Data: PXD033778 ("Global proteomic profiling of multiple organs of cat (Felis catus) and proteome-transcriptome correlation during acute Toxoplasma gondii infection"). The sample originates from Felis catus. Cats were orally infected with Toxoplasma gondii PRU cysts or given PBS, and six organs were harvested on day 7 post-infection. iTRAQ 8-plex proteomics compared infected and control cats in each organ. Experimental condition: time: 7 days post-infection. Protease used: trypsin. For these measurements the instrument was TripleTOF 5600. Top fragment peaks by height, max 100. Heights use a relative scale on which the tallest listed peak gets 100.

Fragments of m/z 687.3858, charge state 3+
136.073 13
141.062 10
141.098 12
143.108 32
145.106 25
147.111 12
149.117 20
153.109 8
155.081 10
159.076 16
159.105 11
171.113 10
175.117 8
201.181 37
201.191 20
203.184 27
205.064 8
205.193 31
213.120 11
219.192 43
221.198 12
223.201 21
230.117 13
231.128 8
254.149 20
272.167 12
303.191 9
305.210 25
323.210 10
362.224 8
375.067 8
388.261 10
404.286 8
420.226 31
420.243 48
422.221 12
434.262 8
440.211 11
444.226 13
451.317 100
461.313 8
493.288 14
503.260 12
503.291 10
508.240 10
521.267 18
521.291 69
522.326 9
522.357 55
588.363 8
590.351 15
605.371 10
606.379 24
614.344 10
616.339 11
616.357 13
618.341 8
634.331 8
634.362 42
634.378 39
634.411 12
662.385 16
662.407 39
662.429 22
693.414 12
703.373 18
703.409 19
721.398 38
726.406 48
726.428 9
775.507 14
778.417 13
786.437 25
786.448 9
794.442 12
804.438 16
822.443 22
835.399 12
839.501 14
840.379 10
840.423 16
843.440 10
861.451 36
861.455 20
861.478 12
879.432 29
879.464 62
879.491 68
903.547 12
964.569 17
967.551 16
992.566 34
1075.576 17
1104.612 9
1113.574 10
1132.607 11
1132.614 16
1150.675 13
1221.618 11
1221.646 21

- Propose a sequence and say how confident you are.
  [iTRAQ8plex]-DTLSTGLTGALGM[Oxidation]AK[iTRAQ8plex], high

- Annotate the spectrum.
  305.210 tag ion, 420.243 b1, 451.317 y1, 493.288 a2, 521.291 b2, 522.357 y2, 606.379 a3, 616.357 b3-H2O, 634.378 b3, 721.398 b4, 726.406 y4, 804.438 b5-H2O, 822.443 b5, 839.501 y5, 861.455 b6-H2O, 879.464 b6, 967.551 y7, 992.566 b7, 1075.576 b8-H2O, 1132.614 b9-H2O, 1221.646 b10